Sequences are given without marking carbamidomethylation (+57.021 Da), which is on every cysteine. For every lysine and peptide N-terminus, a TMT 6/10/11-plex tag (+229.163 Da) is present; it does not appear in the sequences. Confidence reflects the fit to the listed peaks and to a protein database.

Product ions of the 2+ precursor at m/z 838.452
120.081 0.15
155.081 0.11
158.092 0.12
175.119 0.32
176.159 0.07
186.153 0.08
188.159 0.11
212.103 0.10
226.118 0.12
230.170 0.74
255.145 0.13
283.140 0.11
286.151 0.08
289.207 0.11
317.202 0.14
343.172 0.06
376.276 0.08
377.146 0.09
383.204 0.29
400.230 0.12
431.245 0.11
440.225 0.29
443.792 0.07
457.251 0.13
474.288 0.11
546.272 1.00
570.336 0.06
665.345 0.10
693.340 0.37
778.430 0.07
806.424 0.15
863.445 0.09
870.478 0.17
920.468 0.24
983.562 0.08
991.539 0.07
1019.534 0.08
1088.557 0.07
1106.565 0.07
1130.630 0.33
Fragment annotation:
175.12  y1 +R
400.23  y4 +PGA
457.25  y5 +G
570.34  y6 +L
870.48  y10
983.56  y11 +I
1130.63  y12 +F
317.20  b1 +S
431.25  b2 +N
546.27  b3 +D
693.34  b4 +F
806.42  b5 +I
863.45  b6 +G
920.47  b7 +G
1019.53  b8 +V
1106.57  b9 +S
158.09  y1-17
286.15  y3-17
383.20  y4-17
440.23  y5-17
1088.56  b9-18
289.21  a1
665.35  a4
778.43  a5
991.54  a8
155.08  int(GP)
212.10  int(GPG)
226.12  int(PGA)
283.14  int(GPGA)
377.15  int(NDF)
120.08  immonium F
230.17  whole tag
Suggested sequence: SNDFIGGVSLGPGAR [very high]
Modified residues: only the fixed ones
Chemical formula: C70[13C]4H119N20[15N]O23
Intensity explained: 89%
Bonds covered: 12 of 14
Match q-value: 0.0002
From protein: Double C2-like domain-containing protein alpha (Doc2a, P70611)
Stretches of unproven order: P12-A14

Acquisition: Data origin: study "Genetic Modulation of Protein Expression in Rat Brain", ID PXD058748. Sample species: Rattus norvegicus. Sample conditions: material: whole brain. Peptides were produced with trypsin as the protease. The peptide ions were fragmented by HCD; the mass spectrometer was Orbitrap Fusion.